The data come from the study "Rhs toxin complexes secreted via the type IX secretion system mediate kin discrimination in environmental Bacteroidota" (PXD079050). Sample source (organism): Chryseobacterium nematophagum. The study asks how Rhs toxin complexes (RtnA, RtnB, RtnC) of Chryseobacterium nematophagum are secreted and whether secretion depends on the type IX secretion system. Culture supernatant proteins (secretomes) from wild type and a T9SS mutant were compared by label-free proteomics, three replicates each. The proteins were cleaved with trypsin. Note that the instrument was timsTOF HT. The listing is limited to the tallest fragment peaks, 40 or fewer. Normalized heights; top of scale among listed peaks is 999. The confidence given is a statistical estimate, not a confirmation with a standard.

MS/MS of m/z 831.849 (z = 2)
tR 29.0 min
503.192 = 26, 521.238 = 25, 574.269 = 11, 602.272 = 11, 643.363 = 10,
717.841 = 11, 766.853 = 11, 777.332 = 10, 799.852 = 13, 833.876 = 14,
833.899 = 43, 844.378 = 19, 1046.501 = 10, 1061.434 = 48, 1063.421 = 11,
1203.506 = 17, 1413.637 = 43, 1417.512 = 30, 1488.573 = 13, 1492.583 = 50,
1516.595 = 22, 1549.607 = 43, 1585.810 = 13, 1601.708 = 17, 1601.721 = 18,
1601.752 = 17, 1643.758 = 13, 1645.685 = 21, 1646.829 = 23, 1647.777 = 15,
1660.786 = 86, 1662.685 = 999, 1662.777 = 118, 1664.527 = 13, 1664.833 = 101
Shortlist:
- LGGC[Carbamidomethyl]DVGC[Carbamidomethyl]HWC[Carbamidomethyl]DVK: probable, 90%
Modifications: carbamidomethylation on C4, carbamidomethylation on C8 and carbamidomethylation on C11
Calculated mass: 1661.6749 Da
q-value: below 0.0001
From protein: 7-carboxy-7-deazaguanine synthase (queE, A0A3M7LGA7)
Organism: Chryseobacterium nematophagum
Precursor neutral mass: 1661.683 Da
Explained peaks: 521.24 y4, 844.38 y6, 1061.43 y8, 1492.58 y12, 1549.61 y13, 503.19 b5, 602.27 b6, 1417.51 b12, 1516.60 b13, 574.27 a6, 1662.69 p